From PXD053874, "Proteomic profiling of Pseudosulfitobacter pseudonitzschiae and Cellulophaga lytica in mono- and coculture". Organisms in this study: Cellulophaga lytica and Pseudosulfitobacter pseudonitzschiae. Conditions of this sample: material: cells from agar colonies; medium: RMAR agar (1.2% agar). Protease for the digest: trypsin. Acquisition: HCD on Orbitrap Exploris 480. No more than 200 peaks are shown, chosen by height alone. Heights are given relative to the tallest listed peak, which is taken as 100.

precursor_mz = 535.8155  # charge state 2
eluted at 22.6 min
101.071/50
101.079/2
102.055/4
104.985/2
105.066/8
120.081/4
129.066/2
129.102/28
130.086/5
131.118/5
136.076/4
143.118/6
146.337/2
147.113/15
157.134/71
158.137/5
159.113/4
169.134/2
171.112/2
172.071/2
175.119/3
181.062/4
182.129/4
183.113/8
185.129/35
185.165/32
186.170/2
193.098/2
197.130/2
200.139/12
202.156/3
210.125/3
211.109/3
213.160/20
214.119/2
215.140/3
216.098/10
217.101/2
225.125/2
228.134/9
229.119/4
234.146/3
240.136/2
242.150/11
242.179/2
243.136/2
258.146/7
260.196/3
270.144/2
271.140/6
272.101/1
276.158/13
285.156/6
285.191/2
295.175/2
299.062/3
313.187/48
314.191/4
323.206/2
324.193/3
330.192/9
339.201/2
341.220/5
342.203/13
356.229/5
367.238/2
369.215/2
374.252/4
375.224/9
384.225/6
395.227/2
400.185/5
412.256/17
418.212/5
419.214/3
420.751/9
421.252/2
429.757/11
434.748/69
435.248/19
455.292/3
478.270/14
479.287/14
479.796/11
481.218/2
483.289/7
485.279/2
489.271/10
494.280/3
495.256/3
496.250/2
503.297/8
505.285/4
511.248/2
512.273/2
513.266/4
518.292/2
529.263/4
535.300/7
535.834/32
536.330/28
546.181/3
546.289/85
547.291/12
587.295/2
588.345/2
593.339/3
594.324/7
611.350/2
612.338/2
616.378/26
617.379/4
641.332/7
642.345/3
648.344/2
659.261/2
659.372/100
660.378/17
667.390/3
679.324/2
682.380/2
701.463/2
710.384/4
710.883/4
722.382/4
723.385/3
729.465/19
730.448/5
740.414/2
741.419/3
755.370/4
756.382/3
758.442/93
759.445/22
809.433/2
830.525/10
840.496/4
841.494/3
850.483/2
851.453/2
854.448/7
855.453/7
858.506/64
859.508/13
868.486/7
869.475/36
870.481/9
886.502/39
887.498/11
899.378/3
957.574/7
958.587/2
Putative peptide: ALQVIGNVEK
Probability correct: 99%
Elemental formula: C47H83N13O15
Monoisotopic mass: 1069.6132 Da
Bonds covered: 8 of 9
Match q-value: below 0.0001
Precursor neutral mass: 1069.616 Da
Order not fixed by the main ion series: A1-L2
Interpreted peaks:
| m/z | ion |
|---|---|
| 101.071 | imm. Q |
| 102.055 | imm. E |
| 129.102 | y1-H2O |
| 130.086 | y1-NH3 |
| 143.118 | internal IG-CO |
| 147.113 | y1 |
| 157.134 | a2 |
| 158.137 | a2 iso1 |
| 171.112 | internal IG |
| 172.071 | internal GN |
| 185.129 | b2 |
| 200.139 | internal QV-CO |
| 211.109 | internal VE-H2O |
| 214.119 | internal NV |
| 228.134 | internal QV |
| 229.119 | internal VE |
| 242.150 | internal LQ |
| 258.146 | y2-H2O |
| 271.140 | internal GNV |
| 276.158 | y2 |
| 285.156 | internal IGN |
| 285.191 | a3 |
| 295.175 | b3-H2O |
| 313.187 | b3 |
| 314.191 | b3 iso1 |
| 330.192 | y6++ |
| 341.220 | internal LQV |
| 375.224 | y3 |
| 384.225 | internal VIGN |
| 395.227 | b4-NH3 |
| 400.185 | internal GNVE |
| 412.256 | b4 |
| 434.748 | y8-H2O++ |
| 435.248 | y8-H2O++ iso1 |
| 489.271 | y4 |
| 529.263 | y5-NH3 |
| 546.289 | y5 |
| 547.291 | y5 iso1 |
| 642.345 | y6-NH3 |
| 659.372 | y6 |
| 660.378 | y6 iso1 |
| 741.419 | y7-NH3 |
| 758.442 | y7 |
| 759.445 | y7 iso1 |
| 868.486 | y8-H2O |
| 869.475 | y8-NH3 |
| 870.481 | y8-NH3 iso1 |
| 886.502 | y8 |
| 887.498 | y8 iso1 |
Likely interfering peptide: LVEILERAK, charge 2, m/z 535.84; its peaks: b2 213.160, b3 342.203, y3 374.252, y4 503.297, y5 616.378, y6 729.465, y7 858.506, y8 957.574